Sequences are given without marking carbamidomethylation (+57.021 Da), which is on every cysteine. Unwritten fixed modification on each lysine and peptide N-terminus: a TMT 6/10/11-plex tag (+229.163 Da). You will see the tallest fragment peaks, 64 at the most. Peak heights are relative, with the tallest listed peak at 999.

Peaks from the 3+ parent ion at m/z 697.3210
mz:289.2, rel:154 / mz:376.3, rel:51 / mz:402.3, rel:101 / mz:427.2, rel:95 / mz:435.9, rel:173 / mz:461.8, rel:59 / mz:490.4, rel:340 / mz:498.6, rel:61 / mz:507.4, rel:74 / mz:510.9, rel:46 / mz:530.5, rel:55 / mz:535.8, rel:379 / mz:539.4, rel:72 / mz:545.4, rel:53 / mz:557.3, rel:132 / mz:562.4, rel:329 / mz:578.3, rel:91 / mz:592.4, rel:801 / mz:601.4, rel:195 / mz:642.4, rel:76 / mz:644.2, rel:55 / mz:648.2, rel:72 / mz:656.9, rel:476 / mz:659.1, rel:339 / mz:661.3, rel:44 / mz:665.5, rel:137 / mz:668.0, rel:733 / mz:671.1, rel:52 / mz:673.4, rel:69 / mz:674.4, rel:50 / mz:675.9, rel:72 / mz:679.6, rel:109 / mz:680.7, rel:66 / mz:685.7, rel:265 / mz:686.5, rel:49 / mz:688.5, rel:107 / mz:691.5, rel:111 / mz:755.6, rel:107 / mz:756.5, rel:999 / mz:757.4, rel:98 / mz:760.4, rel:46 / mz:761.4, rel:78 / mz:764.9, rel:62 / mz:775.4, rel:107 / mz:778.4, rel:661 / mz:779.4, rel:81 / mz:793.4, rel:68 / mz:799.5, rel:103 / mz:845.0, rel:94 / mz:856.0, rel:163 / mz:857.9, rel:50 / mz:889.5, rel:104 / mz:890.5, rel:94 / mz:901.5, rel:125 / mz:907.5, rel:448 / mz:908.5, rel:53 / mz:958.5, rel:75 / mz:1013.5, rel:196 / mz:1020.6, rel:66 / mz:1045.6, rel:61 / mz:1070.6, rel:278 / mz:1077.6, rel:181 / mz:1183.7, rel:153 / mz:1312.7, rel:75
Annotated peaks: {"289.2": "y2 +NR", "402.3": "y3 +L", "562.4": "y4 +C", "778.4": "y6 +SE", "907.5": "y7 +E", "1020.6": "y8 +L", "510.9": "y8++", "1077.6": "y9 +G", "539.4": "y9++", "668.0": "y11++ +PC", "642.4": "b4", "756.5": "b5 +N", "1013.5": "b7 +PC", "1070.6": "b8 +G", "535.8": "b8++", "1183.7": "b9 +L", "592.4": "b9++", "1312.7": "b10 +E", "656.9": "b10++", "764.9": "b12++ +SE", "845.0": "b13++ +C", "901.5": "b14++ +L", "958.5": "b15++ +N", "673.4": "y5-H2O", "760.4": "y6-H2O", "761.4": "y6-NH3", "889.5": "y7-H2O", "530.5": "y9-H2O++", "659.1": "y11-H2O++", "757.4": "b5 isotope", "779.4": "y6 isotope", "908.5": "y7 isotope"}
Peptide call: PADENPCGLESECLNR [high]
PTMs: only the fixed ones; Formula: C81[13C]4H137N24[15N]O32S2; Monoisotopic mass: 2088.9407 Da; Matched intensity: 70%; Cleavages seen: 10 of 15; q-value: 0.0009; Organism: Homo sapiens; Measured neutral mass: 2088.941 Da

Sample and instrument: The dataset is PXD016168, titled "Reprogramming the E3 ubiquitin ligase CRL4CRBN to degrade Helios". The biological material was derived from Homo sapiens. Conditions of this sample: run type: fraction series; strain: Jurkat; material: cells; health: T-cell acute lymphoblastic leukemia cell line; time: 4 hours; tmt channels: vehicle (DMSO) x3, ALV1 1 µM, ALV2 1 µM; fraction: 21. Enzyme: trypsin. Acquisition details: instrument Orbitrap Fusion Lumos, fragmentation CID. Fragment tolerance: 0.5 m/z.